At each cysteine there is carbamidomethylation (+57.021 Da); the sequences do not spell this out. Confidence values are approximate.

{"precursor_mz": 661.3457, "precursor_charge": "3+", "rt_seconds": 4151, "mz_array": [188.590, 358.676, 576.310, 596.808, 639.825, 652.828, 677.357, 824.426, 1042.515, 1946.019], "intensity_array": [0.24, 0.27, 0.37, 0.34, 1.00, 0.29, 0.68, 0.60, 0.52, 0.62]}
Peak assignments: [(576.310, "y(6)"), (677.357, "y(7)"), (824.426, "y(8)"), (1042.515, "b(9)-NH3")]
Assignment: QVQPQHVNQVFTGVGTSR
Confidence: 0.60
Measured neutral mass: 1981.015 Da

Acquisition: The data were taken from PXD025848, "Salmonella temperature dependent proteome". The sample was prepared from Salmonella enterica subsp. enterica serovar Typhimurium str. 14028S. Sample conditions: strain: 14028s (NCTC 12023); genotype: wild type; material: whole cell lysate; treatment: growth temperature 20 °C; medium: LB medium. The digest was prepared with trypsin. Data acquired on Q Exactive.